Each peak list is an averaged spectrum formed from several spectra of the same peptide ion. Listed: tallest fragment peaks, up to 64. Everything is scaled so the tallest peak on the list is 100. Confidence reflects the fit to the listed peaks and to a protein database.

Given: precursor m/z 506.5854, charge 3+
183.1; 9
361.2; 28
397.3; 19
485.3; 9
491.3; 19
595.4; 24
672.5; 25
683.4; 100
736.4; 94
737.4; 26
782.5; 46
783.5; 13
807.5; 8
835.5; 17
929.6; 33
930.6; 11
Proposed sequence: RGM(ox)EVFVAQSYSK
Probability correct: 90%
Matched intensity: 92%
Bond coverage: 5 of 12
Fragment assignments: {"397.3": "y3", "683.4": "y6", "782.5": "y7", "929.6": "y8", "361.2": "b3", "736.4": "b6", "835.5": "b7", "595.4": "y5-17", "672.5": "y12-18^2+", "807.5": "a7", "737.4": "b6 iso1", "783.5": "y7 iso1", "930.6": "y8 iso1"}

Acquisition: Material from Zea mays was analysed. Acquired with HCD fragmentation. Fragments were measured at unit resolution, so match them within 0.5 m/z.